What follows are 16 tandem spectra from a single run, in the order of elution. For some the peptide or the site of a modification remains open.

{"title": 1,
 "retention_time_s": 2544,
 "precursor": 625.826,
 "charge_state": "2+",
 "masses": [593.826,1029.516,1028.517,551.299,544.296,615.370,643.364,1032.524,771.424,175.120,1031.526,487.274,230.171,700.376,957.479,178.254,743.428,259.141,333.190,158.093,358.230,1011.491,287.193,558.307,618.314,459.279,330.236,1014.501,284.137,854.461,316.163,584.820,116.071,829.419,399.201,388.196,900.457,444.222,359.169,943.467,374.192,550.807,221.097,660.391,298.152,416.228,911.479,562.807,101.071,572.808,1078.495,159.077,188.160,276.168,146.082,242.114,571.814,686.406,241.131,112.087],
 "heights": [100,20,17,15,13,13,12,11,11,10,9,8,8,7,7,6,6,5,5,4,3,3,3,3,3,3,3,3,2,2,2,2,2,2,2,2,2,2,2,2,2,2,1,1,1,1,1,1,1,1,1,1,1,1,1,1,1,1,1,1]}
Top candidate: (+229.16)-GAEGVQM(+15.99)GTR
Confidence in the match: 99%
Theoretical neutral mass: 1249.6288 Da; Cleavages seen: 9 of 9; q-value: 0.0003; Observed mass: 1249.637 Da; Order not shown by the fragments: none
Peak labels:
101.071: imm Q
112.087: imm R-NH3
158.093: y1-NH3+
175.120: y1+
230.171: whole tag
259.141: y2-NH3+
276.168: y2+
287.193: b1+
316.163: y3-NH3+
330.236: a2+
333.190: y3+
358.230: b2+
416.228: y4-CH4SO+
459.279: a3+
487.274: b3+
544.296: b4+
593.826: prec-CH4SO++
615.370: a5+
643.364: b5+
700.376: y7-CH4SO+
743.428: a6+
771.424: b6+
829.419: y8-CH4SO+
854.461: b7-CH4SO+
900.457: b7-H2O+
911.479: b8-CH4SO+
957.479: b8-H2O+

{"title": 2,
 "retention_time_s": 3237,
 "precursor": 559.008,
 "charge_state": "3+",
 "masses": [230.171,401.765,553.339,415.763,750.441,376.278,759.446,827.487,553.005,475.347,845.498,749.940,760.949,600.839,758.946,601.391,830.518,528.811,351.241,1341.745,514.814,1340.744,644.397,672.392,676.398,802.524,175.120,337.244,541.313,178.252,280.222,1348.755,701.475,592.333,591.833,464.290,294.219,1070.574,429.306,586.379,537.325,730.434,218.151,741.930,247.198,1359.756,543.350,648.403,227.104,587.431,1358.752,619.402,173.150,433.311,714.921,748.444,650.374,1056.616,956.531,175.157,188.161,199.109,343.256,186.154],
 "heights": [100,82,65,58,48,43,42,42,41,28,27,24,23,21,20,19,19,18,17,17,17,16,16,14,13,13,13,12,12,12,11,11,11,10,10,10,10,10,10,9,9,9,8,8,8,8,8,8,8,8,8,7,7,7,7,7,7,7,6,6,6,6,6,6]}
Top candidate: no peptide assigned
Observed mass: 1674.002 Da

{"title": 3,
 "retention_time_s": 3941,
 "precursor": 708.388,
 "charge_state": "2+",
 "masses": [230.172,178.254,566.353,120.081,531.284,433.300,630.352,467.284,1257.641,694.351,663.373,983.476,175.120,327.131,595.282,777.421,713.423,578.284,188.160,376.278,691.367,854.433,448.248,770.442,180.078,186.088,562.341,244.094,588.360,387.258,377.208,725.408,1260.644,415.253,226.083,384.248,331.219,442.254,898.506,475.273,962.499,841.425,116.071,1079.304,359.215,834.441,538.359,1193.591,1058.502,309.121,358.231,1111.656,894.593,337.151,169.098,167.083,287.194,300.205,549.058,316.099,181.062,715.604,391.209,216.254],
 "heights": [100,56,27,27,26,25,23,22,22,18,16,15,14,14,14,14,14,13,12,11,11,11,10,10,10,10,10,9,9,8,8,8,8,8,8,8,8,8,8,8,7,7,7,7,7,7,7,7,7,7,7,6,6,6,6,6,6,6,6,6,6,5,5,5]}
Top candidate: (+229.16)-GQM(+31.99)LYEGK(+229.16)
Confidence in the match: 90%
Theoretical neutral mass: 1414.7532 Da; Cleavages seen: 7 of 7; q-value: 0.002; Observed mass: 1414.761 Da; Order not shown by the fragments: none
Peak labels:
230.172: whole tag
287.194: b1+
376.278: y1+
387.258: a2+
415.253: b2+
433.300: y2+
562.341: y3+
578.284: b3+
663.373: a4+
691.367: b4+
725.408: y4+
854.433: b5+
983.476: b6+

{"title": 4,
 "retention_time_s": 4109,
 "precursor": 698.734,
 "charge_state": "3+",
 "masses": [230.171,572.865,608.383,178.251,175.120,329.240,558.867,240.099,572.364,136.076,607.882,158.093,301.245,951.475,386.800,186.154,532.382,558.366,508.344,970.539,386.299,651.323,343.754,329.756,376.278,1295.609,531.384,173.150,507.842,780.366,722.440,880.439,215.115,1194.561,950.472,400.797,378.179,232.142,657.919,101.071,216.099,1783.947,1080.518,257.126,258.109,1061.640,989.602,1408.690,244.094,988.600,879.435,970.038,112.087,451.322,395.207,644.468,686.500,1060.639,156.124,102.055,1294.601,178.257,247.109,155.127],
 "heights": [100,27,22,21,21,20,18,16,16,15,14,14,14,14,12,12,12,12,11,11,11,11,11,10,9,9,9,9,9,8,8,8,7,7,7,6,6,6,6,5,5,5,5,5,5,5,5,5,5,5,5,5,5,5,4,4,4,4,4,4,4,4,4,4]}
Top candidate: (+229.16)-VK(+229.16)ITNEAVEQQYGR via the M+1 peak
Confidence in the match: 98%
Theoretical neutral mass: 2092.1682 Da; Cleavages seen: 11 of 13; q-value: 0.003; Observed mass: 2093.180 Da (M+1 peak); Order not shown by the fragments: T4-N5
Peak labels:
101.071: imm Q
102.055: imm E
112.087: imm R-NH3
136.076: imm Y
158.093: y1-NH3+
175.120: y1+
215.115: y2-NH3+
230.171: whole tag
232.142: y2+
301.245: a1+
329.240: b1+
343.754: b2++
378.179: y3-NH3+
395.207: y3+
507.842: b5++
508.344: b5++ 13C
572.364: b6++
572.865: b6++ 13C
607.882: b7++
608.383: b7++ 13C
651.323: y5+
686.500: b2+
780.366: y6+
879.435: y7+
880.439: y7+ 13C
950.472: y8+
951.475: y8+ 13C
1294.601: y11+
1295.609: y11+ 13C

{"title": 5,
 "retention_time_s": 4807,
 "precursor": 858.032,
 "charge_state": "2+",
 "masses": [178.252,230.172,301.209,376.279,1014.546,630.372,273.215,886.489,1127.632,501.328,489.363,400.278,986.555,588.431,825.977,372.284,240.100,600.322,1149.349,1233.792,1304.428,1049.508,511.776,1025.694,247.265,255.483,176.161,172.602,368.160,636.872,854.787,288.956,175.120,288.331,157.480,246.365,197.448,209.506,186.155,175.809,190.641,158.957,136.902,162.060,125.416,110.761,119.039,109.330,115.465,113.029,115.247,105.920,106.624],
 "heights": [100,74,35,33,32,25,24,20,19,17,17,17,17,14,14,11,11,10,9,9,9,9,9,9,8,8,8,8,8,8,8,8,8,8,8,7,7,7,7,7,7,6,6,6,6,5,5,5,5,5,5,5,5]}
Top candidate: (+229.16)-AVTEQQQIVLK(+229.16)
Confidence in the match: 99%
Theoretical neutral mass: 1714.0395 Da; Cleavages seen: 9 of 10; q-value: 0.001; Observed mass: 1714.049 Da; Order not shown by the fragments: none
Peak labels:
230.172: whole tag
273.215: a1+
301.209: b1+
372.284: a2+
376.279: y1+
400.278: b2+
489.363: y2+
501.328: b3+
588.431: y3+
630.372: b4+
886.489: b6+
986.555: a7+
1014.546: b7+
1127.632: b8+

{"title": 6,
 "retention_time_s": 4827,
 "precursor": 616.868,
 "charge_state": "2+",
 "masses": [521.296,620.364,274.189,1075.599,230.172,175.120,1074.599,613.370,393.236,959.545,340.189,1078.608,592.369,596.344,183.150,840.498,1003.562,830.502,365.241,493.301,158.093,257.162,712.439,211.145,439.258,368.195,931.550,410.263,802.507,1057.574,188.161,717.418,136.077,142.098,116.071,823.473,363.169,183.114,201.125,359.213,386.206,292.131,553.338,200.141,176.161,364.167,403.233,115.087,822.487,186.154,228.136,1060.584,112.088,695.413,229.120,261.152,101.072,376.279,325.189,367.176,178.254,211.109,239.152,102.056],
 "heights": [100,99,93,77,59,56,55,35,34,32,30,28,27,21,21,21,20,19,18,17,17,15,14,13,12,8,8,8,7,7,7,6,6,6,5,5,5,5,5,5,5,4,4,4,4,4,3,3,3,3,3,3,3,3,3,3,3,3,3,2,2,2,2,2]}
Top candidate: (+229.16)-YQVPIEVR
Confidence in the match: 99%
Theoretical neutral mass: 1231.7128 Da; Cleavages seen: 7 of 7; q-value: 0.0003; Observed mass: 1231.721 Da; Order not shown by the fragments: none
Peak labels:
101.072: imm Q
102.056: imm E
112.088: imm R-NH3
136.077: imm Y
158.093: y1-NH3+
175.120: y1+
183.150: int(PI-CO)
200.141: int(QV-CO)
201.125: int(EV-CO)
211.109: int(EV-H2O)
211.145: int(PI)
228.136: int(QV)
229.120: int(EV)
230.172: whole tag
257.162: y2-NH3+
274.189: y2+
325.189: int(QVP)
340.189: int(PIE)
365.241: a1+
386.206: y3-NH3+
393.236: b1+
403.233: y3+
439.258: int(VPIE)
493.301: a2+
521.296: b2+
592.369: a3+
596.344: y5-NH3+
613.370: y5+
620.364: b3+
695.413: y6-NH3+
712.439: y6+
717.418: b4+
802.507: a5+
822.487: y7-H2O+
823.473: y7-NH3+
830.502: b5+
840.498: y7+
931.550: a6+
959.545: b6+

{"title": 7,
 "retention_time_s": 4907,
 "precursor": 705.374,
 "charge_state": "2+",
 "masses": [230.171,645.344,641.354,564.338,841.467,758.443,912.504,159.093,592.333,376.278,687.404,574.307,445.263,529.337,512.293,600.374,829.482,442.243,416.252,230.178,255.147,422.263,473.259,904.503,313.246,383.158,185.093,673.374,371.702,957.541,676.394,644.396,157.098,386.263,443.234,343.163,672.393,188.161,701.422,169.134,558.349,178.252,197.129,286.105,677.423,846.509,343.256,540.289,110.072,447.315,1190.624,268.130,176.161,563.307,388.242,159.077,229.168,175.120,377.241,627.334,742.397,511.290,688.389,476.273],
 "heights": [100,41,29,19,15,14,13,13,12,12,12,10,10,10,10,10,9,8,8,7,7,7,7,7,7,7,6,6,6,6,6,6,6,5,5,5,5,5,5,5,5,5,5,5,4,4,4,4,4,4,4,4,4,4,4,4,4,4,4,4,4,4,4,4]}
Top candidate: (+229.16)-M(+31.99)GLLLDM(+15.99)SPR
Confidence in the match: 40%
Close rivals: none of these, 60%
Observed mass: 1408.733 Da
Peak labels:
175.120: y1+
230.171: whole tag
255.147: y2-NH3+
442.243: y4-CH4SO+
563.307: b3+
673.374: prec-CH4SO++
676.394: b4+
904.503: b6+

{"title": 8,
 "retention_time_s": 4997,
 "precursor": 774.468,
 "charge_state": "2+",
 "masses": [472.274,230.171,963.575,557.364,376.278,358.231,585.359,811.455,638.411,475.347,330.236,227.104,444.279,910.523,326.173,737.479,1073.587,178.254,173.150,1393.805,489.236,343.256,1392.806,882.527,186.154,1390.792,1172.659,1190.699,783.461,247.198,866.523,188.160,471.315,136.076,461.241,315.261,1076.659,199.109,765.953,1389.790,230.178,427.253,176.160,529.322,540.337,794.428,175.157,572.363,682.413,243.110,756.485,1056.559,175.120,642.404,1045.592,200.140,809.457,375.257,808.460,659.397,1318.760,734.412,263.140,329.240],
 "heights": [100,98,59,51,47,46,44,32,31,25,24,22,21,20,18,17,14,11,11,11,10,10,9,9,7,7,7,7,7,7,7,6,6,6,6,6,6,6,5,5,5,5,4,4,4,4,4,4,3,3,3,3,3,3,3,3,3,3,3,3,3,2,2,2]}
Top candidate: (+229.16)-QNLPEVYVK(+229.16)
Confidence in the match: 99%
Theoretical neutral mass: 1546.9125 Da; Cleavages seen: 8 of 8; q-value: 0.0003; Observed mass: 1546.921 Da; Order not shown by the fragments: none
Peak labels:
136.076: imm Y
199.109: int(PE-CO)
227.104: int(PE)
230.171: whole tag
263.140: int(VY)
326.173: int(PEV)
330.236: a1+
358.231: b1+
376.278: y1+
444.279: a2+
472.274: b2+
475.347: y2+
489.236: int(PEVY)
557.364: a3+
585.359: b3+
638.411: y3+
682.413: b4+
737.479: y4+
765.953: prec-NH3++
783.461: a5+
794.428: b5-NH3+
811.455: b5+
866.523: y5+
882.527: a6+
910.523: b6+
963.575: y6+
1045.592: a7+
1056.559: b7-NH3+
1073.587: b7+
1076.659: y7+
1172.659: b8+
1190.699: y8+

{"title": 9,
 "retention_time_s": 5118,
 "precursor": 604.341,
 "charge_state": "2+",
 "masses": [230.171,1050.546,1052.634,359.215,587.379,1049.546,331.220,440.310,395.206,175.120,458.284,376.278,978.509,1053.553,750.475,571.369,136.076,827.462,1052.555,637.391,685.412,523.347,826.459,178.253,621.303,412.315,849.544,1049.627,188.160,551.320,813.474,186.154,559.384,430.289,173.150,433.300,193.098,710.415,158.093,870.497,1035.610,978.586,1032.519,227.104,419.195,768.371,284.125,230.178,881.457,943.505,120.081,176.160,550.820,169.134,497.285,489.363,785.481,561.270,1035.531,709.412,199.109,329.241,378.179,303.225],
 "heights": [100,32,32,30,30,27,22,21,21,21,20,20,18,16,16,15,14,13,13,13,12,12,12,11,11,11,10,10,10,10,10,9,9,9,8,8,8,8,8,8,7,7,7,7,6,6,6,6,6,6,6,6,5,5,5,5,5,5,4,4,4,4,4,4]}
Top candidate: (+229.16)-PLFPEGYR
Confidence in the match: 99%
Theoretical neutral mass: 1206.6600 Da; Cleavages seen: 6 of 7; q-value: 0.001; Observed mass: 1206.667 Da; Order not shown by the fragments: P4-E5
Peak labels:
120.081: imm F
136.076: imm Y
158.093: y1-NH3+
175.120: y1+
230.171: whole tag
284.125: int(PEG)
378.179: y3-NH3+
395.206: y3+
412.315: a2+
440.310: b2+
559.384: a3+
587.379: b3+
621.303: y5+
768.371: y6+
785.481: a5+
813.474: b5+
870.497: b6+
881.457: y7+

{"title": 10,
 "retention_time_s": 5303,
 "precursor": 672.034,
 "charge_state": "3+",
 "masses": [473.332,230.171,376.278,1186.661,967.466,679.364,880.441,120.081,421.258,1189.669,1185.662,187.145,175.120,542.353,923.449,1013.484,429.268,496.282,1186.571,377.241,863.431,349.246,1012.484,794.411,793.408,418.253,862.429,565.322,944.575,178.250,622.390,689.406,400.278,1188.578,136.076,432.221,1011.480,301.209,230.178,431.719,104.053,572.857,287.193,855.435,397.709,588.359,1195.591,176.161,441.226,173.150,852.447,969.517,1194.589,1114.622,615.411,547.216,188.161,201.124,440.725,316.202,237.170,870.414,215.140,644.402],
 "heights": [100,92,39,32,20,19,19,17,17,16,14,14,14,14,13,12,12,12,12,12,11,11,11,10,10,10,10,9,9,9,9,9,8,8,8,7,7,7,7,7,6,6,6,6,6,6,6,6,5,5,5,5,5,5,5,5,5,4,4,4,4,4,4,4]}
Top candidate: (+229.16)-STFNNSMVTITDPK(+229.16) via the M+1 peak
Confidence in the match: 99%
Theoretical neutral mass: 2012.0654 Da; Cleavages seen: 10 of 13; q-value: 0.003; Observed mass: 2013.080 Da (M+1 peak); Order not shown by the fragments: S1-T2, V8-I10
Peak labels:
104.053: imm M
120.081: imm F
230.171: whole tag
237.170: y2++
376.278: y1+
418.253: b2+
473.332: y2+
565.322: b3+
588.359: y3+
679.364: b4+
689.406: y4+
793.408: b5+
794.411: b5+ 13C
852.447: a6+
862.429: b6-H2O+
863.431: b6-H2O+ 13C
880.441: b6+
1011.480: b7+
1012.484: b7+ 13C
1013.484: b7+ 13C2

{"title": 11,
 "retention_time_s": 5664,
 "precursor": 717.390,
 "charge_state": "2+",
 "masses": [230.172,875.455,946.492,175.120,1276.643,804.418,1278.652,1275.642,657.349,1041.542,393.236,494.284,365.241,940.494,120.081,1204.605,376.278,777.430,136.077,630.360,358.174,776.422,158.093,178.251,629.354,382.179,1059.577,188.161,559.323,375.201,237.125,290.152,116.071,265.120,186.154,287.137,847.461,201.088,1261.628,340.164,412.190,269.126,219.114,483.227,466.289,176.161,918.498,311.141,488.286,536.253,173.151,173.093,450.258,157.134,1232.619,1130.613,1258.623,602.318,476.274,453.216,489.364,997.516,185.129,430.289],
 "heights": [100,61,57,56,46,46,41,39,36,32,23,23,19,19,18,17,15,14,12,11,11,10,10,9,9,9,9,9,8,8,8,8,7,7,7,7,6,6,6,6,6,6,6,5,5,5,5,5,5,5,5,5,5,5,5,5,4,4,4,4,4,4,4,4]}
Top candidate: (+229.16)-YTYFAAIAQ(+0.98)R
Confidence in the match: 99%
Theoretical neutral mass: 1432.7554 Da; Cleavages seen: 9 of 9; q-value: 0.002; Observed mass: 1432.765 Da; Order not shown by the fragments: none
Peak labels:
120.081: imm F
136.077: imm Y
157.134: int(AI-CO)
158.093: y1-NH3+
173.093: int(AQ(+0.98)-CO)
175.120: y1+
185.129: int(AI)
201.088: int(AQ(+0.98))
219.114: int(FA)
230.172: whole tag
237.125: int(TY-CO)
265.120: int(TY)
287.137: y2-NH3+
290.152: int(FAA)
311.141: int(YF)
358.174: y3-NH3+
365.241: a1+
375.201: y3+
382.179: int(YFA)
393.236: b1+
412.190: int(TYF)
453.216: int(YFAA)
466.289: a2+
476.274: b2-H2O+
483.227: int(TYFA)
488.286: y4+
494.284: b2+
559.323: y5+
629.354: a3+
630.360: y6+
657.349: b3+
776.422: a4+
777.430: y7+
804.418: b4+
847.461: a5+
875.455: b5+
918.498: a6+
940.494: y8+
946.492: b6+
1041.542: y9+
1059.577: b7+
1130.613: b8+

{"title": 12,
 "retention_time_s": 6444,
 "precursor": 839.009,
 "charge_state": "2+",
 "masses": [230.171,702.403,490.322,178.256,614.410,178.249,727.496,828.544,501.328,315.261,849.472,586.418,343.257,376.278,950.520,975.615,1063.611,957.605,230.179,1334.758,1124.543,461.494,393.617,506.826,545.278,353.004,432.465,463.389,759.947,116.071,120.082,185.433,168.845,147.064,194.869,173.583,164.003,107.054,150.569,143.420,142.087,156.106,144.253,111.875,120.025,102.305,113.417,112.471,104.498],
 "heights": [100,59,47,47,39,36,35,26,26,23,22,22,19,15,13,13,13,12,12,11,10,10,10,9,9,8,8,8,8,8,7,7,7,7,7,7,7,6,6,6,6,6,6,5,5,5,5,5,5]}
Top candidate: (+229.16)-ITGLITFPN(+0.98)NK(+229.16)
Confidence in the match: 98%
Theoretical neutral mass: 1675.9915 Da; Cleavages seen: 8 of 10; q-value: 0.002; Observed mass: 1676.003 Da; Order not shown by the fragments: T2-G3, P8-N9
Peak labels:
120.082: imm F
230.171: whole tag
315.261: a1+
343.257: b1+
376.278: y1+
490.322: y2+
501.328: b3+
586.418: a4+
614.410: b4+
702.403: y4+
727.496: b5+
828.544: b6+
849.472: y5+
950.520: y6+
957.605: b7-H2O+
975.615: b7+
1063.611: y7+
1334.758: y10+

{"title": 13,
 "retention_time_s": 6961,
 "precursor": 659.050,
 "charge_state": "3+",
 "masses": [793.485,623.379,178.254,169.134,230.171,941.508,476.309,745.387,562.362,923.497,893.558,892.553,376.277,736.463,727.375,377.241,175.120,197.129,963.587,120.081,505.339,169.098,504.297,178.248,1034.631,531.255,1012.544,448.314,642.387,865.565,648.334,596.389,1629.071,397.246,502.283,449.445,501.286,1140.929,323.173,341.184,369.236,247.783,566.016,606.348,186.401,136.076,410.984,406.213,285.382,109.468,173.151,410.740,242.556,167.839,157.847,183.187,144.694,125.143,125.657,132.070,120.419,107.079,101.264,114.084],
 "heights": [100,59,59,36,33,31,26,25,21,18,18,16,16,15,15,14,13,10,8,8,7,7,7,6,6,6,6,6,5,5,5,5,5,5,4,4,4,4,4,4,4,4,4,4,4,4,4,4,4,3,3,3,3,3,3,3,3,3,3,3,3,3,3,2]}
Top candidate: none found
Observed mass: 1974.128 Da

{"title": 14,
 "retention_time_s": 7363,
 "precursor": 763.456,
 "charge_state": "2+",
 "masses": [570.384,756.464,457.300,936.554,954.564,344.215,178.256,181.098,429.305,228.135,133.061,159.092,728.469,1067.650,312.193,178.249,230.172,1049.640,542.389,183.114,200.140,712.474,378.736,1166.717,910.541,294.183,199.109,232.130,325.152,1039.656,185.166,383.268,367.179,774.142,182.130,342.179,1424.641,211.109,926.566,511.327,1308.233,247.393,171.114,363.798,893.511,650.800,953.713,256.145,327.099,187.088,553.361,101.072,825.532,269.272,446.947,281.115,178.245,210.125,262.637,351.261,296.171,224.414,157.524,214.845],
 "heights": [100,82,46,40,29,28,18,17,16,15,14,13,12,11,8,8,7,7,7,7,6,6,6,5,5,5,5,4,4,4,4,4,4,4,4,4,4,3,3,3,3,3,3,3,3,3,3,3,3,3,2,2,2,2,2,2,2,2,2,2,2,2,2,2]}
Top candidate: (+229.16)-NIIWPTLVQVN
Confidence in the match: 99%
Theoretical neutral mass: 1524.8867 Da; Cleavages seen: 9 of 10; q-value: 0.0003; Observed mass: 1524.897 Da; Order not shown by the fragments: P5-T6
Peak labels:
101.072: imm Q
133.061: y1+
159.092: imm W
171.114: int(PT-CO)
181.098: int(PT-H2O)
199.109: int(PT)
200.140: int(VQ-CO)
228.135: int(VQ)
230.172: whole tag
232.130: y2+
294.183: int(PTL-H2O)
312.193: int(PTL)
342.179: y3-H2O+
344.215: b1+
429.305: a2+
457.300: b2+
542.389: a3+
553.361: b3-NH3+
570.384: b3+
728.469: a4+
756.464: b4+
926.566: a6+
936.554: b6-H2O+
954.564: b6+
1039.656: a7+
1049.640: b7-H2O+
1067.650: b7+
1166.717: b8+

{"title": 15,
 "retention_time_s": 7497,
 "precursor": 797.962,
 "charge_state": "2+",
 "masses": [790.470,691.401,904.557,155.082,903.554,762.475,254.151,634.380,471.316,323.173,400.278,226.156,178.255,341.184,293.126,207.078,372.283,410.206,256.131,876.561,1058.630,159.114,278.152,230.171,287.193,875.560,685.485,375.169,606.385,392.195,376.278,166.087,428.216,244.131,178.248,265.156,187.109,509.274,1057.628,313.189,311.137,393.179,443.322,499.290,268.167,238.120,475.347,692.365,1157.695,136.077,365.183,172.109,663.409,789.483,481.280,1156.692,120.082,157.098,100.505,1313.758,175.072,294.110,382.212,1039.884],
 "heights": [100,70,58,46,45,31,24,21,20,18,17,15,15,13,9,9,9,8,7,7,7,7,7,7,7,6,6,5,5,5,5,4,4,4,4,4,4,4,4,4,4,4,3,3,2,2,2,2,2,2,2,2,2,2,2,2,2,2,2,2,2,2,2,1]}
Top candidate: (+229.16)-GIAYGVIPGVSSVF
Confidence in the match: 99%
Theoretical neutral mass: 1593.8969 Da; Cleavages seen: 11 of 13; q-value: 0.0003; Observed mass: 1593.909 Da; Order not shown by the fragments: P8-G9
Peak labels:
120.082: imm F
136.077: imm Y
155.082: int(PG)
157.098: int(GV)
159.114: int(VS-CO)
166.087: y1+
175.072: int(SS)
187.109: int(VS)
230.171: whole tag
244.131: int(GVS)
254.151: int(PGV)
265.156: y2+
268.167: int(IPG)
287.193: b1+
341.184: int(PGVS)
372.283: a2+
400.278: b2+
428.216: int(PGVSS)
443.322: a3+
471.316: b3+
606.385: a4+
634.380: b4+
663.409: a5+
691.401: b5+
692.365: y7+
762.475: a6+
790.470: b6+
875.560: a7+
903.554: b7+
1057.628: b9+
1156.692: b10+
1157.695: b10+ 13C

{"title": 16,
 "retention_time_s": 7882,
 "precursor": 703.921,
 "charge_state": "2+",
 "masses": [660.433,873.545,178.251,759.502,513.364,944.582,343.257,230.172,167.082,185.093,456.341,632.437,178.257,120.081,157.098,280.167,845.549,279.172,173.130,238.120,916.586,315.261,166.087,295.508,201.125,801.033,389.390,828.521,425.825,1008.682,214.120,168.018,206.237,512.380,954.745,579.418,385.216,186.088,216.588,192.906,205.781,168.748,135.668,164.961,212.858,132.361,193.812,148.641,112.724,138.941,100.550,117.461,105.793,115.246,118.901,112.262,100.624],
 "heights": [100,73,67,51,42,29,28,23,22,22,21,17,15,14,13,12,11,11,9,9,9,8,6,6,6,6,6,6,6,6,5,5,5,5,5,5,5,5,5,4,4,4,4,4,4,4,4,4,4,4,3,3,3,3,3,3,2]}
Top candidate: (+229.16)-ILGFVNAPSLF
Confidence in the match: 99%
Theoretical neutral mass: 1405.8172 Da; Cleavages seen: 9 of 10; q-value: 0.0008; Observed mass: 1405.827 Da; Order not shown by the fragments: P8-S9
Peak labels:
120.081: imm F
157.098: int(PS-CO)
166.087: y1+
167.082: int(PS-H2O)
173.130: int(SL-CO)
185.093: int(PS)
186.088: int(NA)
201.125: int(SL)
214.120: int(VN)
230.172: whole tag
279.172: y2+
315.261: a1+
343.257: b1+
456.341: b2+
513.364: b3+
632.437: a4+
660.433: b4+
759.502: b5+
845.549: a6+
873.545: b6+
916.586: a7+
944.582: b7+

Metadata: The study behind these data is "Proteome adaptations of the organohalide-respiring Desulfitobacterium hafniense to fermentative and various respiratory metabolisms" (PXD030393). In terms of species, the sample is from Desulfitobacterium hafniense DCB-2. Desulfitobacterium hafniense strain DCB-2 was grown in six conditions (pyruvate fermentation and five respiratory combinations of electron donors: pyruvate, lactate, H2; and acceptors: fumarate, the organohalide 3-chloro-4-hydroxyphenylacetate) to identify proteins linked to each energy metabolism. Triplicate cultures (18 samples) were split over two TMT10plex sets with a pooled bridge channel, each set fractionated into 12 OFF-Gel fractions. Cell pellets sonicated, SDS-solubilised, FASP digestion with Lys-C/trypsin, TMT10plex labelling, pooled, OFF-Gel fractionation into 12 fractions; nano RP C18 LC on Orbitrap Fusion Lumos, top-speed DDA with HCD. Recorded for this sample: strain: DCB-2; material: cells; extract: OFF-Gel peptide fraction; fraction: 07. The peptides come from proteins digested with trypsin. Instrument used: Orbitrap Fusion Lumos. Fragmentation used: HCD.